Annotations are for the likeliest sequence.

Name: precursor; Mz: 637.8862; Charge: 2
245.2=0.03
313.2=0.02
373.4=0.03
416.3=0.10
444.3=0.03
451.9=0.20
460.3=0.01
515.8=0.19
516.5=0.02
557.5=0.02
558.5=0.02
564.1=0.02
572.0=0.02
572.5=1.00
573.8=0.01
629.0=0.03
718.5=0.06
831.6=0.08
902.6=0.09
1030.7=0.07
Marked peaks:
- y2 +LI, 245.2
- y3 +Q, 373.4
- y4 +A, 444.3
- y5 +L, 557.5
- b4, 718.5
- b5 +L, 831.6
- b6 +A, 902.6
- b7 +Q, 1030.7
- b2-H2O, 516.5
- prec-H2O++, 629.0
Best match: (+304.21)-DNALLAQLI
Estimated probability: 99%
Elemental formula: C51[13C]7H100N12[15N]2O17
Monoisotopic mass: 1273.7566 Da
Cleavages seen: 4 of 8
Observed mass: 1273.758 Da
Order not shown by the fragments: D1-L4

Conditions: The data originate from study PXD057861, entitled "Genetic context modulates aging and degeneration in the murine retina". Biological source: Mus musculus. Sample conditions: material: retina; mixed conditions: nine mouse strains at 4, 12 and 18 months, both sexes, plus pooled carrier channel. The proteins underwent trypsin digestion. Instrument: Orbitrap Eclipse; fragmentation: CID. Fragments were measured at unit resolution, so match them within 0.5 m/z.